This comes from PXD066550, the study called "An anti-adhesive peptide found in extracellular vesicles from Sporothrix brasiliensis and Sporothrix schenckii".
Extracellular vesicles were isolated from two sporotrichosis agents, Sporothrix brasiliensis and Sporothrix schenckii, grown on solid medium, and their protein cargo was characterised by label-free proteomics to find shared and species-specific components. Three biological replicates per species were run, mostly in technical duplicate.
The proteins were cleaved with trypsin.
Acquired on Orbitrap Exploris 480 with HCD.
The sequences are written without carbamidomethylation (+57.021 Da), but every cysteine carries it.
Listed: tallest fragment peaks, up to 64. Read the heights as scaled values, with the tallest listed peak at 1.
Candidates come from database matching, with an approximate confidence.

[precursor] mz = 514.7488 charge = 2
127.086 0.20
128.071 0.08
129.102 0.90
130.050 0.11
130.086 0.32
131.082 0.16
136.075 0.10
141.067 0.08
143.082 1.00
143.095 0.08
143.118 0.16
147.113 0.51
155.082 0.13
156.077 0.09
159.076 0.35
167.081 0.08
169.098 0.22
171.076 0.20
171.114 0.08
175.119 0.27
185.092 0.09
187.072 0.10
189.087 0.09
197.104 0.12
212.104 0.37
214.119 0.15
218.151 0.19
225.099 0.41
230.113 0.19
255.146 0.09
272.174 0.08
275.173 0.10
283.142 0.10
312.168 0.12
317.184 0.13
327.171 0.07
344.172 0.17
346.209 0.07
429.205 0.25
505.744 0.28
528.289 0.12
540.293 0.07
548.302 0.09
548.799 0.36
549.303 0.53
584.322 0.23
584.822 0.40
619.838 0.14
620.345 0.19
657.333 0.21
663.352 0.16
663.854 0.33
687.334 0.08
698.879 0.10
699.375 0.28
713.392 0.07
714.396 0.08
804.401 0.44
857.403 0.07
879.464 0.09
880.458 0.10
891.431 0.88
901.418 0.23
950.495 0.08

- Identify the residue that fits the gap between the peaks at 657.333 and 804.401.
  That is a gap of 147.068, so it matches phenylalanine (F) (residue mass 147.068).

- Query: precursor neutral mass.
  Evaluating 2 × (m/z − 1.00728) gives 1027.483 Da.

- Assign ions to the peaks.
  [(175.119, "y1"), (197.104, "a2"), (225.099, "b2"), (255.146, "y2-NH3"), (272.174, "y2"), (283.142, "internal-QGP"), (312.168, "y3-NH3"), (344.172, "a3"), (505.744, "parent-H2O++"), (528.289, "y5"), (657.333, "y6"), (804.401, "y7"), (891.431, "y8")]

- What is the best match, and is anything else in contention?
  * HSFEAQGPR [99%]

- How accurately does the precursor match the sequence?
  The expected m/z is 514.7490, making the error -0.5 ppm.

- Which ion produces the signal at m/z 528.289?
  m/z 528.289 is labelled y5, which refers to the last 5 residues (AQGPR), charge 1+.